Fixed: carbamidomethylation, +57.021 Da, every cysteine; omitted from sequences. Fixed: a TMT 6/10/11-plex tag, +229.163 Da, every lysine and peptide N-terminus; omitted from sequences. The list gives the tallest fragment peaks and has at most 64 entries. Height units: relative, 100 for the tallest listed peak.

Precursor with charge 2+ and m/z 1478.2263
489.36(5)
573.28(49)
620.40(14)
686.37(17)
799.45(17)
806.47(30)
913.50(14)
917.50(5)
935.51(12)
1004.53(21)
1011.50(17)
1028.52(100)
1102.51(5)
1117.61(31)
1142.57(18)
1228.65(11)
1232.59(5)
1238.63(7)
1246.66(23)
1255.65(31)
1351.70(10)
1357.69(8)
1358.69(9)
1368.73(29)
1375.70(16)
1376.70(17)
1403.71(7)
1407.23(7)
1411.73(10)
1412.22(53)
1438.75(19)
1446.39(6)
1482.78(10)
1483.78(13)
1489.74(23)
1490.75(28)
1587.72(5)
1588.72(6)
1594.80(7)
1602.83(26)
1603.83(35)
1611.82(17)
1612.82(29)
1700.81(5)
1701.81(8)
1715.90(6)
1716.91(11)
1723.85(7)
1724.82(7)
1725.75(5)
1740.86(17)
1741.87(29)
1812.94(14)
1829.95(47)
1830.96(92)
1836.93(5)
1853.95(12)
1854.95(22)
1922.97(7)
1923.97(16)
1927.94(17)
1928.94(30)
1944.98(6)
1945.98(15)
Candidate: NNDILNDNILNEELS(+79.97)EGEMIK
Match confidence: 0.99
Chemical formula: C116[13C]8H206N29[15N]2O47PS
Precursor error: +1.0 ppm
Matched intensity: 84%
Cleavages seen: 16 of 20
Protein: U4/U6.U5 small nuclear ribonucleoprotein, putative (PF3D7_0818000, C0H4V5)
Location: 302-322
Organism: Plasmodium falciparum
Measured neutral mass: 2954.438 Da
Annotation: 1028.52 [b7] | 1830.96 [y14-H3PO4 isotope] | 573.28 [b3] | 1829.95 [y14-H3PO4] | 1603.83 [y12-H3PO4 isotope] | 1117.61 [y8-H3PO4] | 1255.65 [b9] | 1928.94 [y14 isotope] | 806.47 [y5] | 1368.73 [b10] | 1741.87 [b13 isotope] | 1612.82 [b12 isotope] | 1490.75 [y11-H3PO4 isotope] | 1602.83 [y12-H3PO4] | 1246.66 [y9-H3PO4] | 1489.74 [y11-H3PO4] | 1854.95 [b14 isotope] | 1004.53 [y7-H3PO4] | 1142.57 [b8] | 1740.86 [b13] | 1011.50 [b7-NH3] | 1927.94 [y14] | 1611.82 [b12] | 1376.70 [y10-H3PO4 isotope] | 799.45 [b5] | 686.37 [b4] | 1375.70 [y10-H3PO4] | 620.40 [y3] | 913.50 [b6] | 1483.78 [b11 isotope] | 1853.95 [b14] | 935.51 [y6] | 1716.91 [y13-H3PO4 isotope] | 1351.70 [b10-NH3] | 1482.78 [b11] | 1701.81 [y12 isotope] | 1238.63 [b9-NH3] | 1594.80 [b12-NH3] | 1723.85 [b13-NH3] | 1922.97 [b15-H3PO4] | 1944.98 [y15-H3PO4] | 1588.72 [y11 isotope] | 1715.90 [y13-H3PO4] | 1102.51 [y7] | 1836.93 [b14-NH3] | 489.36 [y2] | 1587.72 [y11] | 1700.81 [y12] | 917.50 [y6-H2O]

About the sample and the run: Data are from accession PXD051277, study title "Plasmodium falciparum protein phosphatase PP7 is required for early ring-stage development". Material from Plasmodium falciparum 3D7 was analysed. The sample: strain: 3D7 DiCre PP7-HA:loxP; material: schizonts (saponin-lysed parasite pellet); medium: RPMI 1640 with Albumax II in human erythrocytes; extract: SMOAC phosphopeptide enrichment, basic reversed-phase fractionation; tmt channels: vehicle (DMSO) vs rapamycin-induced PP7 disruption, 5 each; fraction: fraction 4. The proteins had been digested by trypsin. Instrument: Orbitrap Eclipse; fragmentation: CID.